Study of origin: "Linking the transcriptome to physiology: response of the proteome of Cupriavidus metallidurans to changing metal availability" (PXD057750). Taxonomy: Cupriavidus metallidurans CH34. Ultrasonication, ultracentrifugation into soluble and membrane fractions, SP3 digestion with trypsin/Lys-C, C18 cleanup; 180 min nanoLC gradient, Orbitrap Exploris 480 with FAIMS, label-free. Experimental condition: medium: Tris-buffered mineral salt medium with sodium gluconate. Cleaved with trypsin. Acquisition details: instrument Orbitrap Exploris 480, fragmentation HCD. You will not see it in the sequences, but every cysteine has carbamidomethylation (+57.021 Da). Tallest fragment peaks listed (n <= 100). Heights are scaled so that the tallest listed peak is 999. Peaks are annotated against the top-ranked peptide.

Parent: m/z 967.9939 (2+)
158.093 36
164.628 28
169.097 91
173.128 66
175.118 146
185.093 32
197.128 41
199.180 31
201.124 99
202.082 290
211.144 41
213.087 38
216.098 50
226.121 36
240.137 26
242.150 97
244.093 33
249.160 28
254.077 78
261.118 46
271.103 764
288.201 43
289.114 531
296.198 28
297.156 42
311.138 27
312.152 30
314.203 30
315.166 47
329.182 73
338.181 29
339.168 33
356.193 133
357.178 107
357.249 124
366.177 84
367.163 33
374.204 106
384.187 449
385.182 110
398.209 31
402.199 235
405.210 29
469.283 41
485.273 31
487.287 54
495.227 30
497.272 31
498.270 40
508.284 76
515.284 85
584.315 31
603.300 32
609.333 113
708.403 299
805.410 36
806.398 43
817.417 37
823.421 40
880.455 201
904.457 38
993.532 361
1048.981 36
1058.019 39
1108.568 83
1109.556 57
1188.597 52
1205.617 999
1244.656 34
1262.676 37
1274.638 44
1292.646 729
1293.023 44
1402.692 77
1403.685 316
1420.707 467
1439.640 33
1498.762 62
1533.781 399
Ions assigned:
  175.118 y1
  288.201 y2
  508.284 y4
  609.333 y5
  708.403 y6
  823.421 y7
  880.455 y8
  993.532 y9
  497.272 y9(2+)
  1108.568 y10
  1205.617 y11
  1292.646 y12
  1420.707 y13
  1533.781 y14
  202.082 b2
  289.114 b3
  402.199 b4
  515.284 b5
  158.093 y1-NH3
  805.410 y7-H2O
  806.398 y7-NH3
  1188.597 y11-NH3
  1274.638 y12-H2O
  1402.692 y13-H2O
  1403.685 y13-NH3
  271.103 b3-H2O
  384.187 b4-H2O
  261.118 a3
  374.204 a4
  487.287 a5
  173.128 int SI-CO
  185.093 int SP
  201.124 int SI
  213.087 int PD
  216.098 int QS
  242.150 int IQ
  297.156 int NSI-H2O
  315.166 int NSI
  329.182 int IQS
Possible peptides:
  SNSIIQSPDLGDVTGYLR, probability 99%
Elemental formula: C83H135N23O30; Theoretical neutral mass: 1933.9745 Da; Precursor error: -0.7 ppm; Intensity explained: 80%; Cleavages seen: 15 of 17; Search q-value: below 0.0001; Neutral mass: 1933.973 Da; Order taken from the database: S1-N2, G15-Y16